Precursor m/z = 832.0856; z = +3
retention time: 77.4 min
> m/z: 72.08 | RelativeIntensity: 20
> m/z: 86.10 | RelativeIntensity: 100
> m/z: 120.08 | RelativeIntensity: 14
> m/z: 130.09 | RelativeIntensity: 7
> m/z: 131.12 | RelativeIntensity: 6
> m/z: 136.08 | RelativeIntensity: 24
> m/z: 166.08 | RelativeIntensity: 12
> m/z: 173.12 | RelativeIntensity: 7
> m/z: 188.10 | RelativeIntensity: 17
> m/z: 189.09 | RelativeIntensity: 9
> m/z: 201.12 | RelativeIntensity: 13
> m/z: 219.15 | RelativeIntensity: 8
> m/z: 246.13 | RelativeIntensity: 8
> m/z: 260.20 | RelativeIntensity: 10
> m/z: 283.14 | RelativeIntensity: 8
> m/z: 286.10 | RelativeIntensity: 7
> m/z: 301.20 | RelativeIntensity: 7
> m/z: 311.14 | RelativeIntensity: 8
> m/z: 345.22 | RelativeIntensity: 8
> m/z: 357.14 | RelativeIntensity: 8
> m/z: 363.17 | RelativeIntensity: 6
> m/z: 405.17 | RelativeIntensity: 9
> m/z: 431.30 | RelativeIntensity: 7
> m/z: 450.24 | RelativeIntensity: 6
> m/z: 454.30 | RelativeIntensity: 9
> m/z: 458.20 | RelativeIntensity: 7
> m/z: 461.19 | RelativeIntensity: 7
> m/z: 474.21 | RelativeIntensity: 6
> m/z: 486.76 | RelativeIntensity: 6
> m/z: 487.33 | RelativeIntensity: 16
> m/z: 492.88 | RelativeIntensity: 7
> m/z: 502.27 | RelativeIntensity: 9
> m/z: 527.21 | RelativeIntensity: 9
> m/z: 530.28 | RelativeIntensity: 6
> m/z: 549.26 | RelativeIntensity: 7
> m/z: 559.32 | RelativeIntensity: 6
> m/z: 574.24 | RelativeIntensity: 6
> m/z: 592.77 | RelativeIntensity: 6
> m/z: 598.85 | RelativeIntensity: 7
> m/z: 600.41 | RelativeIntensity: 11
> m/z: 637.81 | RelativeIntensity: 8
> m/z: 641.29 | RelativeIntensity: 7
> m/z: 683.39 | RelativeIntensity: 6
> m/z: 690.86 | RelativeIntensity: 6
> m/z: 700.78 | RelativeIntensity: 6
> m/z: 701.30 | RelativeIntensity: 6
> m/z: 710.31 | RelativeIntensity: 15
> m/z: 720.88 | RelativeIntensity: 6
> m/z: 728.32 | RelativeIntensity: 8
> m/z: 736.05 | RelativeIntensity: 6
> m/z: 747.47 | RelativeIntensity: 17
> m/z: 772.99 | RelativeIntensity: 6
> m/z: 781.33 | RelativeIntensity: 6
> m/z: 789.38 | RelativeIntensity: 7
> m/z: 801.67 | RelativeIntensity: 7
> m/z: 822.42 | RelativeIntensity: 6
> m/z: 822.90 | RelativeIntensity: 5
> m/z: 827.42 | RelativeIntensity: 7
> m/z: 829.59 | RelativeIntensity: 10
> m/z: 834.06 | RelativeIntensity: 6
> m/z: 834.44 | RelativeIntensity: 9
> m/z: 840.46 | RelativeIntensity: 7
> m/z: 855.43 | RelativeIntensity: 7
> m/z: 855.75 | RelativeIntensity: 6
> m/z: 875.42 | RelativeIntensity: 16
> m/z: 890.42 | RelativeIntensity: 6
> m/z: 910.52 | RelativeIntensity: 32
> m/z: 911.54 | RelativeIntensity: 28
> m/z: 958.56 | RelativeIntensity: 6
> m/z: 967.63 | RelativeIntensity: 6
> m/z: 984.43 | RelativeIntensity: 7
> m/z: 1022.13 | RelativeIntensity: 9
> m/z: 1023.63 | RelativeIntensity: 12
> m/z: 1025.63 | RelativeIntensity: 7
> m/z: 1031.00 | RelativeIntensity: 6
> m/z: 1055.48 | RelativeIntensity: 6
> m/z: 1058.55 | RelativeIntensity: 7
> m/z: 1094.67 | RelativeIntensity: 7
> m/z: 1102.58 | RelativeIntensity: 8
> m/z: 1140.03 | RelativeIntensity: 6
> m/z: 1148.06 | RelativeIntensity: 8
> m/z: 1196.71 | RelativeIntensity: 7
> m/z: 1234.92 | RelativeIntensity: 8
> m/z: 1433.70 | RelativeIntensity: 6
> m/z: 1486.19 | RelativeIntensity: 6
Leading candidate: NTFSGEGYAGLSDTALYFIGGIIK
Probability correct: 0.90
Not ruled out: nothing close
Mods: none; Molecular formula: C115H172N26O36; Theoretical neutral mass: 2493.2428 Da; Precursor error: -3.1 ppm; Backbone bonds with an ion: 7 of 23; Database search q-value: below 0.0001; Organism: Pseudomonas putida; Neutral mass: 2493.235 Da
Fragment annotation: 86.10 -> imm. L/I; 136.08 -> imm. Y; 747.47 -> y(7); 188.10 -> a(2); 487.33 -> y(5); 120.08 -> imm. F; 1023.63 -> y(9); 600.41 -> y(6); 260.20 -> y(2); 130.09 -> y(1)-NH3; 1094.67 -> y(10); 363.17 -> b(3); 690.86 -> y(13)-NH3++

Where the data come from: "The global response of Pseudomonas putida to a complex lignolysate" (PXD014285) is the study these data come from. The sample material stems from Pseudomonas putida KT2440. Sample details: strain: KT2440; material: cell pellet; time: 10 hours. Proteins were proteolysed with trypsin. The measurements were made on 6550 iFunnel Q-TOF LC/MS.